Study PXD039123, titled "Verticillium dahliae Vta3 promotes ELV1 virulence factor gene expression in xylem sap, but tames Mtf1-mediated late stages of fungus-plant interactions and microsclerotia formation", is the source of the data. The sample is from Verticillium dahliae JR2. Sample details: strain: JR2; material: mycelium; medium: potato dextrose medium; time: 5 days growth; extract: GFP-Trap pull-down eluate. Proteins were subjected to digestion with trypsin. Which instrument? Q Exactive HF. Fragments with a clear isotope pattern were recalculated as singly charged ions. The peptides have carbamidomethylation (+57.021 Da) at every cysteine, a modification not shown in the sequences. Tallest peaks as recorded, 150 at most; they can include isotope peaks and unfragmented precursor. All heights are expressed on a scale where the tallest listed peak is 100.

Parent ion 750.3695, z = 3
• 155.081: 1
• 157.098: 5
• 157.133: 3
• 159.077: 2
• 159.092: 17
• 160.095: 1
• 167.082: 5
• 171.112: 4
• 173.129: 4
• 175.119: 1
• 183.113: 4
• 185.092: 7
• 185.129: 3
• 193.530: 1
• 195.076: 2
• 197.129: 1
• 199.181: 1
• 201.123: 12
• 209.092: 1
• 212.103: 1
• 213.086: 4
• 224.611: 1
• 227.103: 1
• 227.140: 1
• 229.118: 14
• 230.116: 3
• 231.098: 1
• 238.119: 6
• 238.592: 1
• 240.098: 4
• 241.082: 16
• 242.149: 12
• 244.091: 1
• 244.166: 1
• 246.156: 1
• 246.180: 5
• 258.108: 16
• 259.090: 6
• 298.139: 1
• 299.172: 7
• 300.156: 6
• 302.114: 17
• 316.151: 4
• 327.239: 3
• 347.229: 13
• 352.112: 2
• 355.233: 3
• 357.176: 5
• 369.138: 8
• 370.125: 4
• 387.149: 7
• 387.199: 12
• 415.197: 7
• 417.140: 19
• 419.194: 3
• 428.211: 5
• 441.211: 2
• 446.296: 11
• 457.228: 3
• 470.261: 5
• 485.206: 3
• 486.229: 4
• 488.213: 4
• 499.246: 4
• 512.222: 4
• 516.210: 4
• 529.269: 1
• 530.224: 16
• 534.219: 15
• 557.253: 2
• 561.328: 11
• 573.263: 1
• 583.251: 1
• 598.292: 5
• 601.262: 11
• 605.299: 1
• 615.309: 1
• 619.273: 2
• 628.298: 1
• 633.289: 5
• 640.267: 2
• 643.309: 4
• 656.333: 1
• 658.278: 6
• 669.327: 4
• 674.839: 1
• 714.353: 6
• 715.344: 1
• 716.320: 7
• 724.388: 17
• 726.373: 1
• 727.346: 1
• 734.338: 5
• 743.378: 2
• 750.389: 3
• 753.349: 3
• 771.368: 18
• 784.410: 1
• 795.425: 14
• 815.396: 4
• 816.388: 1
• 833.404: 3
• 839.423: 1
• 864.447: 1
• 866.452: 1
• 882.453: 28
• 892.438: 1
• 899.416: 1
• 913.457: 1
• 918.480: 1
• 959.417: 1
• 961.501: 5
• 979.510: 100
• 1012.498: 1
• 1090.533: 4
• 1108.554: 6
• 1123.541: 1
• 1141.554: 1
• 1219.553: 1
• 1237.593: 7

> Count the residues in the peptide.
Residues: 20.

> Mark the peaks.
246.180  y2 +VK
347.229  y3 +T
446.296  y4 +V
561.328  y5 +D
724.388  y6 +Y
795.425  y7 +A
882.453  y8 +S
979.510  y9 +P
1108.554  y10 +E
1237.593  y11 +E
229.118  b2 +ID
415.197  b3 +W
530.224  b4 +D
643.309  b5 +L
714.353  b6 +A
771.368  b7 +G
1141.554  b10 +LQE
864.447  y8-H2O
961.501  y9-H2O
1090.533  y10-H2O
753.349  b7-H2O
1123.541  b10-H2O
201.123  a2
387.199  a3
157.098  internal-PS-CO
157.133  internal-LA-CO
159.077  internal-SA
167.082  internal-PS-H2O
171.112  internal-GL
185.092  internal-PS
185.129  internal-LA
209.092  internal-EP-H2O
227.103  internal-EP
230.116  internal-QE-CO
231.098  internal-EE-CO
240.098  internal-QE-H2O
241.082  internal-EE-H2O
242.149  internal-LQ
258.108  internal-QE
259.090  internal-EE
298.139  internal-DVT-H2O
299.172  internal-GLQ
300.156  internal-DLA
302.114  internal-DW
316.151  internal-DVT
355.233  internal-LAGL
357.176  internal-DLAG
369.138  internal-QEE-H2O
387.149  internal-QEE
417.140  internal-DWD
419.194  internal-PSAY
428.211  internal-GLQE
534.219  internal-PSAYD
633.289  internal-PSAYDV
159.092  imm W
160.095  imm W 13C

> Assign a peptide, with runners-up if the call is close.
* IDWDLAGLQEEPSAYDVTVK, 99%

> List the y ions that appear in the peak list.
y2, y3, y4, y5, y6, y7, y8, y9, y10 and y11.